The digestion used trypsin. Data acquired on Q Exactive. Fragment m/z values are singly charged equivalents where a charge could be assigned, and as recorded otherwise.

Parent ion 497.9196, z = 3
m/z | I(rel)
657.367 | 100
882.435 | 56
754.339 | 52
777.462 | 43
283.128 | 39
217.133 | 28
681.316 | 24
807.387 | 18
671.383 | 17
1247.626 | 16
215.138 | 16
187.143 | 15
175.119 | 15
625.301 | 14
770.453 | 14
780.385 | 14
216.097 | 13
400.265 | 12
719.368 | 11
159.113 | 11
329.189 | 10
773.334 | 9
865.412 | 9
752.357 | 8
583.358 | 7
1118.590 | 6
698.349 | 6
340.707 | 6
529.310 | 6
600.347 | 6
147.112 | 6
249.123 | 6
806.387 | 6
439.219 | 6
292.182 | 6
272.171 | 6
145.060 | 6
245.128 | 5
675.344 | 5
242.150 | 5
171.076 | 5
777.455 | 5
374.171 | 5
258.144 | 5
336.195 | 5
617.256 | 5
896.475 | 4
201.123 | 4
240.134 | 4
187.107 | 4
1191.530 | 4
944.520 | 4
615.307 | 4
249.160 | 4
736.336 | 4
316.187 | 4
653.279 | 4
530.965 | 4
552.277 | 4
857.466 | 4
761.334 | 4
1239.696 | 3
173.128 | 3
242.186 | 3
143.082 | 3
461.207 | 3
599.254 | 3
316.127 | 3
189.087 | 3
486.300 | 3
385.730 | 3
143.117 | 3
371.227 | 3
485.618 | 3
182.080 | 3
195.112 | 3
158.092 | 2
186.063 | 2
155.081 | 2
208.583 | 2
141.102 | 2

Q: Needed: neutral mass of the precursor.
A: Neutral mass: 1490.737 Da; formula: (m/z − 1.00728) × 3.

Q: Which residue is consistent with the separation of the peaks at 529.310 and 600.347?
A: Spacing 71.037 -> alanine (A), residue mass 71.037.

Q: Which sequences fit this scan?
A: PFESSSSIGAEKPR
ID confidence: 0.99

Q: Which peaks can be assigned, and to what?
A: 158.09 = y(1)-NH3 | 175.12 = y(1) | 217.13 = a(2) | 240.13 = int SIG-H2O | 242.15 = int IGA | 245.13 = b(2) | 258.14 = int SIG | 272.17 = y(2) | 329.19 = y(6)++ | 374.17 = b(3) | 385.73 = y(7)++ | 400.27 = y(3) | 461.21 = b(4) | 529.31 = y(4) | 600.35 = y(5) | 615.31 = y(12)-H2O++ | 617.26 = b(6)-H2O | 657.37 = y(6) | 770.45 = y(7) | 944.52 = y(9) | 1118.59 = y(11) | 1247.63 = y(12)

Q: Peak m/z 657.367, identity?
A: Assignment for m/z 657.367: y(6), i.e. the last 6 residues (GAEKPR), charge 1+.